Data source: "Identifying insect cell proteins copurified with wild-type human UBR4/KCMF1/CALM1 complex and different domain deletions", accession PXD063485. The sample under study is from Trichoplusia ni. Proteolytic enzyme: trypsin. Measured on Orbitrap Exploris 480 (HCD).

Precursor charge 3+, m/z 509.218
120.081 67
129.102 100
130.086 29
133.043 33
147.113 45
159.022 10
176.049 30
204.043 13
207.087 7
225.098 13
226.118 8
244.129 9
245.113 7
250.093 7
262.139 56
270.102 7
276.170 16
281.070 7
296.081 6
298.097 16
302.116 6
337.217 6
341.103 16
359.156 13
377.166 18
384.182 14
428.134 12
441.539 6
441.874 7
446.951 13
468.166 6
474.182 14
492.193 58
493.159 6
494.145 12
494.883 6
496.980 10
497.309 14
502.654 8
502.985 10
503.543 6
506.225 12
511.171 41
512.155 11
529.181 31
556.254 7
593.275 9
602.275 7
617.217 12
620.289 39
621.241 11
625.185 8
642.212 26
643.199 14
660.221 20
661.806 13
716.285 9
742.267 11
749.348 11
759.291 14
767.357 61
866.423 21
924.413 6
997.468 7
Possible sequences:
- (+43.01)-C(+57.02)HSTMVFKDDDK (90%)
Elemental formula: C62H96N18O23S2 | Calculated mass: 1524.6337 Da | Share of listed intensity explained: 79% | Observed mass: 1524.632 Da | Stretches of unproven order: none
Fragment annotation: {"120.081": "immonium F", "129.102": "y1-H2O", "130.086": "y1-NH3", "133.043": "immonium C(cam)", "147.113": "y1", "176.049": "a1", "204.043": "b1", "207.087": "HS-H2O internal", "225.098": "HS internal", "244.129": "y2-H2O", "245.113": "y2-NH3", "262.139": "y2", "276.170": "FK internal", "341.103": "b2", "359.156": "y3-H2O", "377.166": "y3", "384.182": "y6^2+", "428.134": "b3", "441.539": "y11^3+", "441.874": "y11^3+ isotope", "474.182": "y4-H2O", "492.193": "y4", "503.543": "p-NH3^3+", "506.225": "FKDD internal", "511.171": "b4-H2O", "529.181": "b4", "593.275": "y10^2+", "602.275": "y5-H2O", "620.289": "y5", "642.212": "b5-H2O", "660.221": "b5", "661.806": "y11^2+", "749.348": "y6-H2O", "759.291": "b6", "767.357": "y6", "866.423": "y7", "997.468": "y8"}